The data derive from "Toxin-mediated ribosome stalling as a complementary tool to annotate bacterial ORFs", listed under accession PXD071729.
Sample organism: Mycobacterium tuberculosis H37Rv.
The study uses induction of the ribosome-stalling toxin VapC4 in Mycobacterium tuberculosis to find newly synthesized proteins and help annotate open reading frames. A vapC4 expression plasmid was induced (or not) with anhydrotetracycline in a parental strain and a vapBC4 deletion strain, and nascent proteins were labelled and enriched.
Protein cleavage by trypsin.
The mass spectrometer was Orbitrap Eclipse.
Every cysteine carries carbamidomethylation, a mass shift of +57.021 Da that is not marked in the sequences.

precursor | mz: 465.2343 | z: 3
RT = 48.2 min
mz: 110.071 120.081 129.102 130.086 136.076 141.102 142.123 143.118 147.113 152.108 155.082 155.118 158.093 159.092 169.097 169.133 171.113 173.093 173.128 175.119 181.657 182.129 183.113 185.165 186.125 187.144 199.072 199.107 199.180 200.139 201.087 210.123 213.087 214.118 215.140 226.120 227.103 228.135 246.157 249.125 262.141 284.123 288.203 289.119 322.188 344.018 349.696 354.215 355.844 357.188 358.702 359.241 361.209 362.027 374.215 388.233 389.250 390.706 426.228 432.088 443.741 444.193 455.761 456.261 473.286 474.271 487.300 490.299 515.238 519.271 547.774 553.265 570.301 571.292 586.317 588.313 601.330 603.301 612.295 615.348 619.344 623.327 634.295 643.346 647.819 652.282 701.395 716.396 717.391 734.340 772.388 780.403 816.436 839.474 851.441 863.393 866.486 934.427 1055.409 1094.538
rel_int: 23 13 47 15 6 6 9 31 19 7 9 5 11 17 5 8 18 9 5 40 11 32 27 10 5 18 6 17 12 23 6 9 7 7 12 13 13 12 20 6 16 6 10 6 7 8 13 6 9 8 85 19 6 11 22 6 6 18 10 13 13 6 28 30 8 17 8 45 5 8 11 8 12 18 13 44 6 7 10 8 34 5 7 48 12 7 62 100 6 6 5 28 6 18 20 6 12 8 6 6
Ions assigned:
147.113,y1 +K
262.141,y2 +D
361.209,y3 +V
586.317,y5 +PQ
643.346,y6 +G
780.403,y7 +H
390.706,y7²⁺
851.441,y8 +A
426.228,y8²⁺
519.271,y9²⁺ +W
1094.538,y10 +G
547.774,y10²⁺
612.295,y11²⁺ +E
647.819,y12²⁺ +A
171.113,b2 +VA
129.102,y1-H2O
130.086,y1-NH3
143.118,a2
110.071,immonium H
159.092,immonium W
Matches:
1) VAEGWAHGPQVDK, probability 0.99
Precursor mass error: +1.8 ppm
Backbone bonds with an ion: 11 of 12
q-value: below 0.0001
Protein match: Probable short-chain type dehydrogenase/reductase (Rv3548c, P71853)
Likely also present: QVINDALR/2 at m/z 464.76, with y1 175.119, b2 228.135, y2 288.203, y3 359.241, y4 474.271, y5 588.313, y6 701.395